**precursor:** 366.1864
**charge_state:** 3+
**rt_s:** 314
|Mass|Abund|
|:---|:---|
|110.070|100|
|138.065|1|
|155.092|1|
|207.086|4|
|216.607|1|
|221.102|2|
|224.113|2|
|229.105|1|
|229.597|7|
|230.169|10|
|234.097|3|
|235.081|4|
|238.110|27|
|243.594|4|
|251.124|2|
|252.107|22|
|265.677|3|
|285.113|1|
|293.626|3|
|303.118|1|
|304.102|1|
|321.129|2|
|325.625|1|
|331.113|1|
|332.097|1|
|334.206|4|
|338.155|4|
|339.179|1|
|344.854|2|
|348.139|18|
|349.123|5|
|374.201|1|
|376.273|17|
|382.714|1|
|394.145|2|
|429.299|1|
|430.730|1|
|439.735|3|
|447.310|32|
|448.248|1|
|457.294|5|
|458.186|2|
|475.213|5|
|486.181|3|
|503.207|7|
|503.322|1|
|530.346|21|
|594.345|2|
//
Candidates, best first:
  HNNHM(ox)AK(tmt) | 0.98
Calculated mass: 1095.5447 Da
Backbone bonds with an ion: 4 of 6
Order taken from the database: H1-N2, N3-H4
Identified fragments: {"imm H": 110.07, "a2": 224.11, "whole tag": 230.17, "b2-H2O": 234.10, "b2-NH3": 235.08, "b4-NH3++": 243.59, "b2": 252.11, "b5++": 325.63, "a3": 338.16, "precursor-CH4SO+++": 344.85, "b3-H2O": 348.14, "b3-NH3": 349.12, "y1": 376.27, "y2-H2O": 429.30, "y2": 447.31, "a4": 475.21, "b4-NH3": 486.18, "b4": 503.21, "y3-CH4SO": 530.35, "y3": 594.35}

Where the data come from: They suggest casein labelled with tandem mass tags (TMT) and measured in four runs, possibly as a method or standard test. The protease here was trypsin. Ion dissociation was performed by HCD.